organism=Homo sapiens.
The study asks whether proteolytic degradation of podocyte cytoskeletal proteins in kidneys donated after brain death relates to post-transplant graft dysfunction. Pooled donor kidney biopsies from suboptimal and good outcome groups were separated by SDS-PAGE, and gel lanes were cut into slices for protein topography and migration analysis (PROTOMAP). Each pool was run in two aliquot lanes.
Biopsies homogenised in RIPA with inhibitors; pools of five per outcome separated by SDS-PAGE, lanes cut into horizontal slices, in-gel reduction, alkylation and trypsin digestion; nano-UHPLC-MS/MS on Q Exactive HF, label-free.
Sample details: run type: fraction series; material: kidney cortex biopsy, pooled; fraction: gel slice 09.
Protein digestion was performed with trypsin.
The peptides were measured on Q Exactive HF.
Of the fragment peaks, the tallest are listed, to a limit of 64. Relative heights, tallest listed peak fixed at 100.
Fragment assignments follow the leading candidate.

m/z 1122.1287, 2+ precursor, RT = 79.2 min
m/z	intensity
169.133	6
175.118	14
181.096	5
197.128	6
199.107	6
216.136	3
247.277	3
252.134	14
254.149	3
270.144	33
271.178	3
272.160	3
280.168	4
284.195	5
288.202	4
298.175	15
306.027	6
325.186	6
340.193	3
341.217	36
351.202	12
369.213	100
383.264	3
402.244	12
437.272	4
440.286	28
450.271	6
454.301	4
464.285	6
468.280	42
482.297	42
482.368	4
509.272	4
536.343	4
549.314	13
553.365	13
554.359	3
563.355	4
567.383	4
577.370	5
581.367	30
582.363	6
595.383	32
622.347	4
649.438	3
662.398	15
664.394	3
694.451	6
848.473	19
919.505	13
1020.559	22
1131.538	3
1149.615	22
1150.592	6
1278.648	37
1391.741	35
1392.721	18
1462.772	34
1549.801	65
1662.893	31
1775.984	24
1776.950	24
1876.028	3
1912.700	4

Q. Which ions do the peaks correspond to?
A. y1 +R (175.118), y2 +L (288.202), y3 +N (402.244), y4 +F (549.314), y5 +L (662.398), y6 +W (848.473), y7 +A (919.505), y8 +T (1020.559), y9 +E (1149.615), y10 +E (1278.648), y11 +L (1391.741), y12 +A (1462.772), y13 +S (1549.801), y14 +L (1662.893), y15 +L (1775.984), b2 +VP (197.128), b3 +T (298.175), b4 +A (369.213), b5 +V (468.280), b6 +L (581.367), b7 +L (694.451), y2-NH3 (271.178), b3-H2O (280.168), b4-H2O (351.202), b5-H2O (450.271), b6-H2O (563.355), a2 (169.133), a4 (341.217), a5 (440.286), internal-PT-H2O (181.096), internal-PT (199.107), internal-PTA-H2O (252.134), internal-TAV-H2O (254.149), internal-PTA (270.144), internal-TAV (272.160), internal-AVL (284.195), internal-PTAVL (482.297), internal-PTAVLL (595.383)

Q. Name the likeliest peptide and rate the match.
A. VPTAVLLSALEETAWLFNLR
Probability: 99%

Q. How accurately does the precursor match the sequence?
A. That is an error of +3.0 ppm, since the calculated m/z is 1122.1254.

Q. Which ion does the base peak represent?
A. m/z: 369.213 | Ion: b4 | Description: the first 4 residues (VPTA), charge 1+

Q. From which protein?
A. Xaa-Pro aminopeptidase 2 (XPNPEP2, O43895), residues 233 to 252.